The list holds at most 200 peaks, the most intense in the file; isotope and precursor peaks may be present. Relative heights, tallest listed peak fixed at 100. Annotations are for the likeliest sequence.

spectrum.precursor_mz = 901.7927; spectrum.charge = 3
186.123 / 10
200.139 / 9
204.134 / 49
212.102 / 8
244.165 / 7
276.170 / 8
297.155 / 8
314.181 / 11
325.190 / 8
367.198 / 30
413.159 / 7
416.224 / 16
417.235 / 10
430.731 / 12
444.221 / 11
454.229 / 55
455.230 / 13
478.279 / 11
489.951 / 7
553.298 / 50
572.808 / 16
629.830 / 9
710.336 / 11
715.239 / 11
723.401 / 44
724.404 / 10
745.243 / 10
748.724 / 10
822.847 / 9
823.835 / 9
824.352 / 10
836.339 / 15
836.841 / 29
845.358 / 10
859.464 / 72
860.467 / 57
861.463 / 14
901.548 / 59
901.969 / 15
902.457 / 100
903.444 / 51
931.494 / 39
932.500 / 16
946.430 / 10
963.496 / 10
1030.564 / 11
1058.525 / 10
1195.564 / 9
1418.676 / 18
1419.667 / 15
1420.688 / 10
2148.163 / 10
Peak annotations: 204.134 [y2] | 367.198 [y3] | 454.229 [y4] | 553.298 [y5] | 723.401 [y7] | 430.731 [y8++] | 931.494 [y9] | 1030.564 [y10] | 572.808 [y11++] | 629.830 [y12++] | 1418.676 [y13] | 314.181 [b3] | 186.123 [y2-H2O] | 297.155 [b3-NH3] | 444.221 [b4-NH3] | 212.102 [internal GGP] | 276.170 [internal FK] | 455.230 [y4 13C] | 724.404 [y7 13C] | 932.500 [y9 13C] | 1419.667 [y13 13C]
Peptide matches:
#1 [+43.0058]-KAAFKGDSGGPLLC[+57.0215]NNVAHGIVSYGK, 0.90
Molecular formula: C118H187N35O36S

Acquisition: Sample organism: Homo sapiens. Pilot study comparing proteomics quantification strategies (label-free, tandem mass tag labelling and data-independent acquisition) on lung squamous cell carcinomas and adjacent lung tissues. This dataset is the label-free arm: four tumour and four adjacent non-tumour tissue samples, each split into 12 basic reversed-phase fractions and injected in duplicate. Recorded for this sample: material: lung tissue; clinical group: lung squamous cell carcinoma tumor; method: label-free LC-MS/MS, Q Exactive, basic reversed-phase fractionation; fraction: bRPLC fraction 11. Peptides were generated by digestion with trypsin. Fragment ions were generated by HCD.